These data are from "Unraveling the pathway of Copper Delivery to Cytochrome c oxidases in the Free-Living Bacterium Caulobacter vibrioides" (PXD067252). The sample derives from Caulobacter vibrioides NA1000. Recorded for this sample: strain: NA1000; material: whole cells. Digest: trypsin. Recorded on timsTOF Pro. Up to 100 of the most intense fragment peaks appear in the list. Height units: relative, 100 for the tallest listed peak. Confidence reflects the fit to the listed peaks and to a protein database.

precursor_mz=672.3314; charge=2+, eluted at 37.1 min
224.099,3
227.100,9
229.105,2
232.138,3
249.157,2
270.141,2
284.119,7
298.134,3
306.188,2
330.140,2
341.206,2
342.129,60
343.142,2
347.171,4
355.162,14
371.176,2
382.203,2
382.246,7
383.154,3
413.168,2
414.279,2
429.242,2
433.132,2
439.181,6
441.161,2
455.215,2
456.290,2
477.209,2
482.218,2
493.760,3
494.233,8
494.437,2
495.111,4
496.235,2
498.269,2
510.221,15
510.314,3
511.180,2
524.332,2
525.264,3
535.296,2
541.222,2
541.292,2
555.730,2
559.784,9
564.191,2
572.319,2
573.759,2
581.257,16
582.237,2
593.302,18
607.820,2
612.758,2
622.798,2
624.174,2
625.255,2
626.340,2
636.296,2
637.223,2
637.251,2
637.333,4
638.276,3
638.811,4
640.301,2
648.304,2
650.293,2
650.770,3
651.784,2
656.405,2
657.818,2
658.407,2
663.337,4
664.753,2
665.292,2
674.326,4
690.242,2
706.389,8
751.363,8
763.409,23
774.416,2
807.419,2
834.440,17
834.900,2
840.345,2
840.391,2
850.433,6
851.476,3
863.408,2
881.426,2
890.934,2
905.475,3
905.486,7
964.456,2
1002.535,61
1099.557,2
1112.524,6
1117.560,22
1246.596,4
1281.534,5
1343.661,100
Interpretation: PEDPAAGLVFDGR (firm, 99%)
Modifications: none | Molecular formula: C59H90N16O20 | Precursor mass error: -2.6 ppm | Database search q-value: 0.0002 | Species: Caulobacter vibrioides | Stretches of unproven order: G12-R13
Peak labels:
mz,ion
227.100,b_2
232.138,y_2
330.140,y_3-NH3
342.129,b_3
347.171,y_3
355.162,internal DPAA
382.203,y_7^2
413.168,internal EDPA
439.181,b_4
477.209,y_4-NH3
494.233,y_4
510.221,b_5
581.257,b_6
593.302,y_5
638.276,b_7
663.337,prec-H2O^2
706.389,y_6
751.363,b_8
763.409,y_7
834.440,y_8
850.433,b_9
905.486,y_9
1002.535,y_10
1099.557,y_11-H2O
1112.524,b_11
1117.560,y_11
1246.596,y_12
1343.661,prec